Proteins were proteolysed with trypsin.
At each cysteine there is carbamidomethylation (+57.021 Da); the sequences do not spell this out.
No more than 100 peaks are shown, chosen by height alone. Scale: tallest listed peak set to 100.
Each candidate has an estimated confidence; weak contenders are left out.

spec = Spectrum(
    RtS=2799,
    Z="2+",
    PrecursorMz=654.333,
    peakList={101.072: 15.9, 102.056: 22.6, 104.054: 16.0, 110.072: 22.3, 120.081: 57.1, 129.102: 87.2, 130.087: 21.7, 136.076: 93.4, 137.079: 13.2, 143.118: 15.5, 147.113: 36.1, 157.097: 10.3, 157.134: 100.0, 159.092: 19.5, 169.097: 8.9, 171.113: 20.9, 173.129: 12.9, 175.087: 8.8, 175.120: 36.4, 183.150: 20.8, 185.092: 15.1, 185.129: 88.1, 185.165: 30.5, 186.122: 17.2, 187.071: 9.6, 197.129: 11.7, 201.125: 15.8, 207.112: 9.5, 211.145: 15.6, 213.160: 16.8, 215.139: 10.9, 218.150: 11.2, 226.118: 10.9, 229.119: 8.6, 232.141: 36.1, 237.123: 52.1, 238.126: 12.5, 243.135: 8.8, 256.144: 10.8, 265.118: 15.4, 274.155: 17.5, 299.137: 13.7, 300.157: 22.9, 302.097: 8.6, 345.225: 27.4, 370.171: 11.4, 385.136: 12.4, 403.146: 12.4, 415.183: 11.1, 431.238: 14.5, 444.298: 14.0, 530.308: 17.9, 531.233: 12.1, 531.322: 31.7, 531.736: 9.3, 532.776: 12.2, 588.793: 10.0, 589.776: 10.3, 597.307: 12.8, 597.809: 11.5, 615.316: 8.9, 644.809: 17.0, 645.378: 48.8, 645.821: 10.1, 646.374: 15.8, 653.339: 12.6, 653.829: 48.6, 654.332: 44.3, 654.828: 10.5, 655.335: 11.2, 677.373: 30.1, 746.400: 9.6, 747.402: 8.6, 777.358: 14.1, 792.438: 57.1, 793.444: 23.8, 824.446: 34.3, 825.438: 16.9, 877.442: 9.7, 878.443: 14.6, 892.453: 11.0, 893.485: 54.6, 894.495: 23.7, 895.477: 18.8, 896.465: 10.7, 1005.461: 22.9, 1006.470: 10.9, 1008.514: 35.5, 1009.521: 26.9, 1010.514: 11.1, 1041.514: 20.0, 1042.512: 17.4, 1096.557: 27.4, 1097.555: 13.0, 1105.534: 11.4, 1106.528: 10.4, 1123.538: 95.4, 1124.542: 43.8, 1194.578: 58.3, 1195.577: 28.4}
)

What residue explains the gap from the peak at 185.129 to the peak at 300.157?
For a gap of 115.028, the match is aspartate (D), with residue mass 115.027.

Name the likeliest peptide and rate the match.
  IADDTFNSVLGR, 99%

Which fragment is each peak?
immonium F	120.08
a2	157.13
y1	175.12
b2	185.13
y2	232.14
b3	300.16
ADD internal	302.10
y3	345.23
ADDT internal	403.15
b4	415.18
y4	444.30
y5	531.32
y11-H2O^2	588.79
parent-NH3^2	645.82
parent^2	654.33
parent^2 isotope	654.83
parent^2 2nd isotope	655.34
y7	792.44
y7 isotope	793.44
y8	893.49
y8 isotope	894.50
y9	1008.51
y9 isotope	1009.52
y10-H2O	1105.53
y10-H2O isotope	1106.53
y10	1123.54
y10 isotope	1124.54
y11	1194.58
y11 isotope	1195.58

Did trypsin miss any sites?
There are none.

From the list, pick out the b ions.
b2, b3 and b4.